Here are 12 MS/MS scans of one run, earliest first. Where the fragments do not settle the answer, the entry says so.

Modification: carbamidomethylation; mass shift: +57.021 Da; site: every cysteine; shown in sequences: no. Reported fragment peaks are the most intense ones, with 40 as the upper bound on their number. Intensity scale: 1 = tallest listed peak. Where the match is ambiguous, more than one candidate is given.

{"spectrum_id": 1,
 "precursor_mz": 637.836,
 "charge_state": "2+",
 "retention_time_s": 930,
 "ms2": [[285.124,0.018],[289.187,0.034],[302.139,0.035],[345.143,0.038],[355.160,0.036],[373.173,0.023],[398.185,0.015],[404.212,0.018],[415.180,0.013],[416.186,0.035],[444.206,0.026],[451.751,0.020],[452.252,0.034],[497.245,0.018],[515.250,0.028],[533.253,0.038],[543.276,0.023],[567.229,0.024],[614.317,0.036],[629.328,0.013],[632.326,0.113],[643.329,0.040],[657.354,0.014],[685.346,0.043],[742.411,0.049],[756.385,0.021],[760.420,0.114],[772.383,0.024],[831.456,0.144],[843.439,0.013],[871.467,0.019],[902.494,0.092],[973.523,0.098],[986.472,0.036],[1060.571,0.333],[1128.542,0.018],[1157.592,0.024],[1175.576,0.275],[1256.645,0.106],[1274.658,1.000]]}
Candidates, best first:
- VDSAAAKVEDAAK: 99%
Monoisotopic mass: 1273.6514 Da; Cleavages seen: 11 of 12; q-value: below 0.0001
Interpreted peaks: 1274.658 (precursor), 1060.571 (y11), 1175.576 (y12), 831.456 (y8), 760.420 (y7), 632.326 (y6), 973.523 (y10), 902.494 (y9), 742.411 (b8), 643.329 (b7), 345.143 (int(DSAA)), 533.253 (y5), 986.472 (b10), 355.160 (b4-H2O), 614.317 (y6-H2O), 302.139 (b3), 289.187 (y3), 515.250 (b6), 444.206 (b5), 1157.592 (y12-H2O), 373.173 (b4), 451.751 (y9²⁺), 871.467 (b9), 1128.542 (b12), 497.245 (b6-H2O), 404.212 (y4), 629.328 (precursor-NH3²⁺), 415.180 (int(VEDA))

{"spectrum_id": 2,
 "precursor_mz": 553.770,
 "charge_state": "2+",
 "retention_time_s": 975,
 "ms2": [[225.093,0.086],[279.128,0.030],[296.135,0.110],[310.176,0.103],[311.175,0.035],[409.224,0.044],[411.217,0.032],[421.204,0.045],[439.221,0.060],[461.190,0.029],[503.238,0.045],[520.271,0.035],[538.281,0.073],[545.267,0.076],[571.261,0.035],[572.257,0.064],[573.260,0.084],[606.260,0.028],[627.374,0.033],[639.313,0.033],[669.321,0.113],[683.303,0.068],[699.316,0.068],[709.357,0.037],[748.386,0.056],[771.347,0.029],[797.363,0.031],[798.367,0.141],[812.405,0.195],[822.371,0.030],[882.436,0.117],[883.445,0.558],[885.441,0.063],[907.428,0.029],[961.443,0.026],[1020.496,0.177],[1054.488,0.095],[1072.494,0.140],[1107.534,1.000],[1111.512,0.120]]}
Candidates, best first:
- SHAIQMEYK: 90%
Monoisotopic mass: 1105.5226 Da; Cleavages seen: 5 of 8; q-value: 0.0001
Interpreted peaks: 882.436 (y7), 296.135 (b3), 310.176 (y2), 439.221 (y3), 421.204 (y3-H2O), 409.224 (b4), 797.363 (b7)

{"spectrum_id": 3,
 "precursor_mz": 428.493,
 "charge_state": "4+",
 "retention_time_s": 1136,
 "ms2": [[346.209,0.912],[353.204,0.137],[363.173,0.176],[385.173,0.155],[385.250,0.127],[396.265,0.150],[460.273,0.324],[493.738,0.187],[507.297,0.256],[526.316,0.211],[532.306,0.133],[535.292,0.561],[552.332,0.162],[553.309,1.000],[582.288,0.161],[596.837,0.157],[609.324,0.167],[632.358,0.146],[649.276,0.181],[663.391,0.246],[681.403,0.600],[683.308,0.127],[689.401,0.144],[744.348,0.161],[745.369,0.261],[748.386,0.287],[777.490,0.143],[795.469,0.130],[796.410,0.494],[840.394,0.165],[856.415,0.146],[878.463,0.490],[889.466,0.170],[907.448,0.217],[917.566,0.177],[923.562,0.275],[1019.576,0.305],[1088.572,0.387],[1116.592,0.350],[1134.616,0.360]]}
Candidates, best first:
- EGRPIKIENNTIAGAK: 60%
- another sequence or form: 40%
Interpreted peaks: 553.309 (b5), 346.209 (y4), 681.403 (b6), 535.292 (b5-H2O), 1019.576 (b9-H2O), 663.391 (b6-H2O)

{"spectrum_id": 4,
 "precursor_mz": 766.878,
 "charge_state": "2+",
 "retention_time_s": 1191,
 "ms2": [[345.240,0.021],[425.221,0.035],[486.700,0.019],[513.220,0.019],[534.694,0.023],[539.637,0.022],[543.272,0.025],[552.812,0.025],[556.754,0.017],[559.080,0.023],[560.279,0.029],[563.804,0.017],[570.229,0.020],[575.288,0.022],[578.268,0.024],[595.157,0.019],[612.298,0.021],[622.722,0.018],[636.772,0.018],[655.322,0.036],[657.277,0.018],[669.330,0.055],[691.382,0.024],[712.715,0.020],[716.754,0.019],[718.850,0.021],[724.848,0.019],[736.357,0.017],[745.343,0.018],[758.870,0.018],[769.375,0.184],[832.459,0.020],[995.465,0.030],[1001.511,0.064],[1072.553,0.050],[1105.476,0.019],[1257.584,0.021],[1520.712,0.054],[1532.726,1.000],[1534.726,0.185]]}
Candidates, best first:
- KFNTSISTNDSYR: 90%
Monoisotopic mass: 1531.7267 Da; Cleavages seen: 3 of 12; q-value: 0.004
Interpreted peaks: 1532.726 (precursor), 425.221 (y3), 560.279 (b5-H2O), 691.382 (b6), 1257.584 (y11)

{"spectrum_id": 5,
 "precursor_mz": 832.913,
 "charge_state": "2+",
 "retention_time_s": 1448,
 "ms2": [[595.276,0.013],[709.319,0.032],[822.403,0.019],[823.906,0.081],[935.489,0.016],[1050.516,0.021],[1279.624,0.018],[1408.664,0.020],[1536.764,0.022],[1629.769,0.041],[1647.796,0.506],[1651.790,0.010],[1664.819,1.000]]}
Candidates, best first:
- FDTTLPDFLQDQPK: 60%
- another sequence or form: 40%
Interpreted peaks: 1664.819 (precursor), 823.906 (precursor-H2O²⁺), 1050.516 (b9)

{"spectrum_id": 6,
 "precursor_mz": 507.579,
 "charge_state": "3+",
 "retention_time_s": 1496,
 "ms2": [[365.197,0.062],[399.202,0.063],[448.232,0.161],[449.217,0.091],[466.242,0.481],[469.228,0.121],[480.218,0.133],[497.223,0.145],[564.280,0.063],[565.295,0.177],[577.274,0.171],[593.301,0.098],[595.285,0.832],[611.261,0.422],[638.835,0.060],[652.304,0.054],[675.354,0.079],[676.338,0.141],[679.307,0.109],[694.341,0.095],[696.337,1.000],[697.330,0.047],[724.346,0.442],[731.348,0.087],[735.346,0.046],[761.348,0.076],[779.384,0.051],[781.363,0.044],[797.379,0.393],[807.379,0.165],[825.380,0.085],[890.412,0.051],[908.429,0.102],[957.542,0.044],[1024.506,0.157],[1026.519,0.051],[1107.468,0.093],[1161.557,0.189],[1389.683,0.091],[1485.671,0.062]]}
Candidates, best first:
- MDLHGGITTEQYR: 99%
Monoisotopic mass: 1519.7089 Da; Cleavages seen: 8 of 12; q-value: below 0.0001
Interpreted peaks: 696.337 (y5), 595.285 (y4), 466.242 (y3), 724.346 (b7), 611.261 (b6), 797.379 (y6), 1161.557 (y10), 577.274 (y4-H2O), 807.379 (b8-H2O), 448.232 (y3-H2O), 1024.506 (y9), 497.223 (b4), 679.307 (y5-NH3), 908.429 (b9-H2O), 449.217 (y3-NH3), 1389.683 (y12), 365.197 (int(LHGG))

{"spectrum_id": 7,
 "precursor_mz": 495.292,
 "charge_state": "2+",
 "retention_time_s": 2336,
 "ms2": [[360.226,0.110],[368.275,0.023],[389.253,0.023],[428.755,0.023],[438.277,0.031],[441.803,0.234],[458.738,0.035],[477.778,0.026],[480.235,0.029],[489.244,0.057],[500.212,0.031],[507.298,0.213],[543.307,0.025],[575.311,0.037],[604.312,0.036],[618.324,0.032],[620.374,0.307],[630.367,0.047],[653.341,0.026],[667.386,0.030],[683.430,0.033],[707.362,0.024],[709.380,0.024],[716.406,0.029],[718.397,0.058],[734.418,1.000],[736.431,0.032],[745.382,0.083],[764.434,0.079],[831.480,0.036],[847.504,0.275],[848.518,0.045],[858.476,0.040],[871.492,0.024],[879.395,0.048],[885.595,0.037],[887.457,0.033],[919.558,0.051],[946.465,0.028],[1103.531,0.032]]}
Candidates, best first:
- AAINIFGGVK: 99%
Monoisotopic mass: 988.5706 Da; Cleavages seen: 5 of 9; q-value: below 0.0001
Interpreted peaks: 734.418 (y7), 620.374 (y6), 847.504 (y8), 507.298 (y5), 360.226 (y4), 630.367 (b6)

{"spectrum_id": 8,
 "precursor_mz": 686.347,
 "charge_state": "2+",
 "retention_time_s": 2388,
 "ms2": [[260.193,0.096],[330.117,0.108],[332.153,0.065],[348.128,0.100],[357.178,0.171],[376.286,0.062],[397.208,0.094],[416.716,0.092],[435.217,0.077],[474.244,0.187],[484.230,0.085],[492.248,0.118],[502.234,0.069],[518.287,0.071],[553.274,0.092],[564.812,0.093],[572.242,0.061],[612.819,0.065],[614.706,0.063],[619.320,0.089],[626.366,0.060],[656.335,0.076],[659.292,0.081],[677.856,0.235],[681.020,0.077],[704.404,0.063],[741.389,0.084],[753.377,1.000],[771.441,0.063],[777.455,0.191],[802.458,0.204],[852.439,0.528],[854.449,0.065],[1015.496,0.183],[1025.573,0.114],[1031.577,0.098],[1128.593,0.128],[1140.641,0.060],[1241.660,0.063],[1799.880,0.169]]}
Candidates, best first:
- ENLYVSVFEGSK: 90%
Monoisotopic mass: 1370.6718 Da; Cleavages seen: 4 of 11; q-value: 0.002
Interpreted peaks: 753.377 (y7), 852.439 (y8), 1015.496 (y9), 357.178 (b3), 1128.593 (y10), 619.320 (b5), 502.234 (b4-H2O), 612.819 (y11-H2O²⁺)

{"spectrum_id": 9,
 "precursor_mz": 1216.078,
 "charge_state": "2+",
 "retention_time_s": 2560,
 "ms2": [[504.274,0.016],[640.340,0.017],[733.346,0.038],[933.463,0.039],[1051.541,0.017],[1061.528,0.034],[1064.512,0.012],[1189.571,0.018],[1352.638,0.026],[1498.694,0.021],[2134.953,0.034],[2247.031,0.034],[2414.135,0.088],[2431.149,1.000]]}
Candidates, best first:
- AILNNNYEFYQGASLGGDTDLR: 90%
Monoisotopic mass: 2430.1452 Da; Cleavages seen: 8 of 21; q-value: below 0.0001
Interpreted peaks: 2431.149 (precursor), 933.463 (y9), 733.346 (y7), 2247.031 (y20), 1061.528 (y11), 1352.638 (y13), 1498.694 (b13), 1189.571 (y12), 640.340 (b6), 504.274 (y4)

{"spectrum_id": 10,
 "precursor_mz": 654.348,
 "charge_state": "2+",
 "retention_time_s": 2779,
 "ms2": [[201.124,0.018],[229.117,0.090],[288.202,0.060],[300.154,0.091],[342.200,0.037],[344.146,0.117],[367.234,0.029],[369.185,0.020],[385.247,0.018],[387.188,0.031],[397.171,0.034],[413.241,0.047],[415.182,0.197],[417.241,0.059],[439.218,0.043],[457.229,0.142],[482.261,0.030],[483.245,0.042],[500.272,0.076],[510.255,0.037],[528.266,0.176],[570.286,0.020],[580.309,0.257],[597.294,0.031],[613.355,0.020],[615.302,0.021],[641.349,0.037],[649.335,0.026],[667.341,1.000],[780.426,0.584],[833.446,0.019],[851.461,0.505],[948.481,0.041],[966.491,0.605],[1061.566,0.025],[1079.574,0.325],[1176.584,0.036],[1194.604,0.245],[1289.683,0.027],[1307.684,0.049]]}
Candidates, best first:
- IDLDALSYELR: 99%
Monoisotopic mass: 1306.6769 Da; Cleavages seen: 9 of 10; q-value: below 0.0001
Interpreted peaks: 667.341 (y5), 966.491 (y8), 780.426 (y6), 851.461 (y7), 1079.574 (y9), 580.309 (y4), 1194.604 (y10), 415.182 (int(DLDA)), 528.266 (b5), 457.229 (b4), 344.146 (int(DLD)), 300.154 (int(LDA)), 229.117 (b2), 500.272 (a5), 288.202 (y2), 417.241 (y3), 1307.684 (precursor), 413.241 (int(LDAL)), 439.218 (b4-H2O), 948.481 (y8-H2O), 510.255 (b5-H2O), 641.349 (b6), 342.200 (b3), 1176.584 (y10-H2O), 387.188 (int(DALS)), 649.335 (y5-H2O), 1061.566 (y9-H2O), 613.355 (a6), 833.446 (y7-H2O), 201.124 (a2)

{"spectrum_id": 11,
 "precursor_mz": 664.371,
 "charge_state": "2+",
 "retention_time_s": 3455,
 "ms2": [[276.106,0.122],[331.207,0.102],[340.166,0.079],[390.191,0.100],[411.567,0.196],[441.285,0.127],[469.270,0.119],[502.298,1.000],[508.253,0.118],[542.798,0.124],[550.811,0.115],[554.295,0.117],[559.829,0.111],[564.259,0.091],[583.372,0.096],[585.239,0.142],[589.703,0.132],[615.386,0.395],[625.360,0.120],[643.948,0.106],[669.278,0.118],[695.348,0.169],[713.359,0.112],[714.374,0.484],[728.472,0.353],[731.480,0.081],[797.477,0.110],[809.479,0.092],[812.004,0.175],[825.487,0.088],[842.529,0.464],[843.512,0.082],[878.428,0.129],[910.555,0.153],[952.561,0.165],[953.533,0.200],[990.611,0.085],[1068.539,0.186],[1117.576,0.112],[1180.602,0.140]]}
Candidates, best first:
- (-17.03)-QVFQNLIGNALK: 90%
Monoisotopic mass: 1326.7296 Da; Cleavages seen: 4 of 11; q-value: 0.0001
Interpreted peaks: 502.298 (y5), 615.386 (y6), 728.472 (y7), 953.533 (y9-NH3), 1068.539 (b10), 695.348 (b6-H2O), 550.811 (y10-NH3²⁺), 713.359 (b6), 825.487 (y8-NH3), 340.166 (b3-H2O)

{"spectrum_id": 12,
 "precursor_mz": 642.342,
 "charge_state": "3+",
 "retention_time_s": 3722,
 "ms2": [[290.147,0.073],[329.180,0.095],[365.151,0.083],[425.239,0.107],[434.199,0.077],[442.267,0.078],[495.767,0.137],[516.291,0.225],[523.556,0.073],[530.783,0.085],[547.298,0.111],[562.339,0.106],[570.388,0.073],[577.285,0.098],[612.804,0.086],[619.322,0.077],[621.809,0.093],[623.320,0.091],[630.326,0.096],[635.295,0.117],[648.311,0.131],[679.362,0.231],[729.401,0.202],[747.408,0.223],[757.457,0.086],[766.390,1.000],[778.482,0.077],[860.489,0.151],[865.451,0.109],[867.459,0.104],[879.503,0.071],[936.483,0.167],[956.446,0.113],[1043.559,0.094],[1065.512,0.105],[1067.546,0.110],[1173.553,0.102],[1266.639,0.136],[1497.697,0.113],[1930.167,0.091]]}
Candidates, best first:
- QSLLFSALEAVSYNINR: 99%
Monoisotopic mass: 1924.0054 Da; Cleavages seen: 9 of 16; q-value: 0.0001
Interpreted peaks: 766.390 (y6), 679.362 (y5), 516.291 (y4), 747.408 (b7), 729.401 (b7-H2O), 936.483 (y8), 860.489 (b8), 865.451 (y7), 425.239 (b4-NH3), 1065.512 (y9), 329.180 (b3), 1043.559 (b10-NH3), 442.267 (b4)

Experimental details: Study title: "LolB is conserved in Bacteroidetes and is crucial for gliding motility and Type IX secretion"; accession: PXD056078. The sample is from Flavobacterium johnsoniae. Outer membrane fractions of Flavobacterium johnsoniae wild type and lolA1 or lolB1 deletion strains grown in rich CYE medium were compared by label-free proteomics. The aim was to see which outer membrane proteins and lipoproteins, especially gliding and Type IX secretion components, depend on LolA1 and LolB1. Digestion enzyme: trypsin. Note that the instrument was timsTOF Pro.